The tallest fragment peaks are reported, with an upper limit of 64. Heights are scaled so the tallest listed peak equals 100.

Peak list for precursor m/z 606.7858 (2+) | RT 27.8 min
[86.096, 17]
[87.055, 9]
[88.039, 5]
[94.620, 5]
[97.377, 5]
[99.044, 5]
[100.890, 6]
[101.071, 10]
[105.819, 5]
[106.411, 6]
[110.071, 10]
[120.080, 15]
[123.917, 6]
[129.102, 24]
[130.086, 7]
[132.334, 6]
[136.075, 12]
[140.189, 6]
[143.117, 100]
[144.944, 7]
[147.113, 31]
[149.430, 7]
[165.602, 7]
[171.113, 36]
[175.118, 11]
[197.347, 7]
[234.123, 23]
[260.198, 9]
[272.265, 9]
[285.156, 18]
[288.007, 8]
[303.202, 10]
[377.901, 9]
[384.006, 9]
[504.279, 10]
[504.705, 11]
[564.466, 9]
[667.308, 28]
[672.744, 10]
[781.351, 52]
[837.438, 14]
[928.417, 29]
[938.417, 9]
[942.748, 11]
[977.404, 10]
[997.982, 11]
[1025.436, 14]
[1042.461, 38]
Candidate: GINFNM[+31.9898]NSGVK, fairly confident
Modifications: dioxidation on M6 | Calculated monoisotopic mass: 1211.5605 Da | Explained intensity: 61% | Bond coverage: 7 of 10 | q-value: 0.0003 | Neutral mass: 1211.557 Da | Order not fixed by the main ion series: G1-I2, N7-S8, G9-V10
Fragment assignments:
ion	m/z
imm. L/I	86.096
imm. N	87.055
imm. F	120.080
y1-H2O	129.102
y1-NH3	130.086
a2	143.117
y1	147.113
b2	171.113
b3	285.156
y3	303.202
y5	504.279
y6	667.308
y7	781.351
y8	928.417
y9-NH3	1025.436
y9	1042.461

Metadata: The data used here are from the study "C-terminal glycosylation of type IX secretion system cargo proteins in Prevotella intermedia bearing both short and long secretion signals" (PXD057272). Species: Prevotella intermedia ATCC 25611 = DSM 20706. Recorded for this sample: strain: ATCC 25611; medium: brain-heart infusion and tryptic soy broth with hemin, vitamin K and cysteine; time: 24 h growth. Enzyme: trypsin. The peptides were measured on Orbitrap Fusion Lumos.